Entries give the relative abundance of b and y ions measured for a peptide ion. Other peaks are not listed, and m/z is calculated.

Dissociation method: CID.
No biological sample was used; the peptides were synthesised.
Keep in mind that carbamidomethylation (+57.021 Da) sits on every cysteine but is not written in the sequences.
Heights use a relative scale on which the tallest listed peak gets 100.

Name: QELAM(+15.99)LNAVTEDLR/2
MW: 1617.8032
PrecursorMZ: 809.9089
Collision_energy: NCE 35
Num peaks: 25
258.108 2 b2
288.203 29 y2
371.193 10 b3
403.230 14 y3
442.230 4 b4
532.273 16 y4
589.265 14 b5
624.816 10 y11++
633.320 100 y5
681.358 16 y12++
702.349 14 b6
732.389 43 y6
745.880 10 y13++
803.426 29 y7
887.429 6 b8
917.469 75 y8
986.498 20 b9
1030.553 49 y9
1087.545 4 b10
1177.588 37 y10
1216.588 4 b11
1248.625 24 y11
1331.615 12 b12
1361.709 14 y12
1444.699 4 b13

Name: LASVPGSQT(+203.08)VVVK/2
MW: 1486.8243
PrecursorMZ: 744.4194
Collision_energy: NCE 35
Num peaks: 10
272.160 3 b3
345.250 1 y3
371.229 11 b4
559.309 54 y9++
608.843 7 y10++
652.359 3 y11++
876.504 2 y6
1020.557 4 y8
1117.610 100 y9
1303.710 2 y11

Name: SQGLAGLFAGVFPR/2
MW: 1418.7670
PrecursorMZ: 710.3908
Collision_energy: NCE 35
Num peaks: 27
216.098 6 b2
272.172 26 y2
273.119 19 b3
386.203 13 b4
419.240 98 y3
457.241 18 b5
514.262 5 b6
517.793 2 y10++
518.309 12 y4
574.335 2 y11++
575.330 71 y5
602.846 11 y12++
627.346 29 b7
646.367 55 y6
666.875 2 y13++
774.414 21 b8
793.436 97 y7
845.452 37 b9
902.473 6 b10
906.520 21 y8
963.541 100 y9
1001.541 70 b11
1034.578 75 y10
1147.662 5 y11
1148.610 36 b12
1204.684 30 y12
1245.663 2 b13

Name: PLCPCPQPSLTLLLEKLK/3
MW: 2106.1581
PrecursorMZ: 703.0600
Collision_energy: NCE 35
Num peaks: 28
211.144 2 b2
260.197 1 y2
371.175 18 b3
372.255 2 y6++
388.292 2 y3
517.334 3 y4
535.863 1 y9++
579.379 3 y10++
628.258 19 b5
630.419 8 y5
691.935 4 y12++
725.311 2 b6
740.461 13 y13++
743.503 7 y6
820.476 5 y14++
853.370 9 b7
856.587 5 y7
869.003 100 y15++
924.492 2 b16++
949.018 44 y16++
950.422 1 b8
957.634 6 y8
981.034 3 b17++
1005.560 4 y17++
1070.718 1 y9
1150.538 1 b10
1254.803 7 y11
1479.915 2 y13

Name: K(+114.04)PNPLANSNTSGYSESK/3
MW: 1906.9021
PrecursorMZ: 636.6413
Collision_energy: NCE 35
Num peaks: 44
225.613 10 y4++
227.624 5 b3++
234.145 21 y2
276.150 7 b4++
332.692 10 b5++
335.656 3 y6++
340.198 13 b2
363.187 6 y3
368.211 10 b6++
379.172 7 y7++
425.233 17 b7++
429.696 15 y8++
450.219 24 y4
454.241 30 b3
468.749 53 b8++
486.717 11 y9++
525.770 27 b9++
530.233 18 y10++
551.294 19 b4
576.294 73 b10++
587.255 53 y11++
613.283 44 y5
622.773 29 y12++
648.321 10 b12++
664.378 26 b5
670.304 80 y6
679.315 5 y13++
727.842 19 y14++
729.852 20 b13++
735.415 59 b6
757.336 100 y7
773.368 23 b14++
784.863 8 y15++
833.389 40 y16++
837.890 27 b15++
849.458 23 b7
858.384 56 y8
881.406 30 b16++
936.490 13 b8
972.427 29 y9
1050.533 8 b9
1059.459 8 y10
1173.502 5 y11
1244.539 3 y12

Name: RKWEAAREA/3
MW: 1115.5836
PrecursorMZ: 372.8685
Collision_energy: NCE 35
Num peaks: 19
143.105 1 b2++
188.103 4 y3++
236.145 19 b3++
259.140 5 y5++
285.203 21 b2
300.666 19 b4++
323.661 3 y6++
336.185 17 b5++
375.199 3 y3
416.701 5 y7++
446.236 58 y4
449.754 9 b7++
471.283 10 b3
480.749 3 y8++
514.275 5 b8++
517.273 100 y5
600.325 5 b4
646.315 15 y6
832.395 4 y7

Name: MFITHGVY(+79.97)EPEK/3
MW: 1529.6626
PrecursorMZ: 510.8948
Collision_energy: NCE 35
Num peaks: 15
279.116 16 b2
373.208 3 y3
392.200 3 b3
393.702 2 b7++
451.189 2 y7++
493.248 8 b4
502.251 12 y4
519.718 7 y8++
570.242 19 y9++
579.738 1 b9++
626.784 100 y10++
630.307 2 b5
700.318 97 y11++
745.280 7 y5
901.370 3 y7

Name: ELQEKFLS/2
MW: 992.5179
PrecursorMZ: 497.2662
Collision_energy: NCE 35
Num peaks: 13
219.134 38 y2
243.134 12 b2
366.202 23 y3
371.193 11 b3
376.203 31 y6++
388.203 12 b6++
432.745 11 y7++
444.745 100 b7++
623.340 50 y5
628.330 6 b5
751.398 35 y6
775.398 61 b6
888.483 53 b7

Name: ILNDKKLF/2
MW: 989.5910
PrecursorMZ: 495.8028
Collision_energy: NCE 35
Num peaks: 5
227.175 25 b2
382.719 50 y6++
413.263 50 b7++
439.261 100 y7++
764.430 75 y6